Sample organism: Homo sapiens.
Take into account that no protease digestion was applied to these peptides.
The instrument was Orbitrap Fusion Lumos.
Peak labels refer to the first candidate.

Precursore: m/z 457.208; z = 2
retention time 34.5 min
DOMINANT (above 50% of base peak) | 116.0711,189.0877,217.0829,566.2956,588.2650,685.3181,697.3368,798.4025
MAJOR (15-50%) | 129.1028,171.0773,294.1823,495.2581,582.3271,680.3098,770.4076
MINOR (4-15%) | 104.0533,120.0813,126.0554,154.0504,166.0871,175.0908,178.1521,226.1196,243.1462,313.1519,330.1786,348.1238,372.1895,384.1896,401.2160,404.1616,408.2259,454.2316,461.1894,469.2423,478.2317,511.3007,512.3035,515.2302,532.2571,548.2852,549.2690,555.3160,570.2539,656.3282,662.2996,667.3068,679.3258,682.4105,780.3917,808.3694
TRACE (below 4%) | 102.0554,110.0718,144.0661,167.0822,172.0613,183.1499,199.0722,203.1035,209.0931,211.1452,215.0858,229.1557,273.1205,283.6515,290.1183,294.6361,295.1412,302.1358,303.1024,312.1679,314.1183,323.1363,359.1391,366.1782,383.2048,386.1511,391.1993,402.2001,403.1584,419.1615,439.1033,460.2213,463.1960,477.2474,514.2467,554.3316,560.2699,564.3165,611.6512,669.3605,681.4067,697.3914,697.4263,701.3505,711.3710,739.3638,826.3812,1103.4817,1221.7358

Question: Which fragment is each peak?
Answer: 166.0871 [y1] | 294.1823 [y2] | 408.2259 [y3] | 495.2581 [y4] | 566.2956 [y5] | 283.6515 [y5++] | 697.3368 [y6] | 826.3812 [y7] | 217.0829 [b2] | 348.1238 [b3] | 419.1615 [b4] | 391.1993 [y3-NH3] | 477.2474 [y4-H2O] | 478.2317 [y4-NH3] | 548.2852 [y5-H2O] | 549.2690 [y5-NH3] | 679.3258 [y6-H2O] | 680.3098 [y6-NH3] | 808.3694 [y7-H2O] | 199.0722 [b2-H2O] | 189.0877 [a2] | 243.1462 [NK internal] | 273.1205 [ASN internal] | 290.1183 [MAS internal] | 312.1679 [SNK-H2O internal] | 330.1786 [SNK internal] | 401.2160 [ASNK internal] | 404.1616 [MASN internal] | 102.0554 [immonium E] | 104.0533 [immonium M] | 120.0813 [immonium F]

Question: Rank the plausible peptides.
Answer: SEMASNKF, probability 99%

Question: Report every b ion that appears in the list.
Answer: b2, b3 and b4.

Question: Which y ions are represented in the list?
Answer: y1, y2, y3, y4, y5, y6 and y7.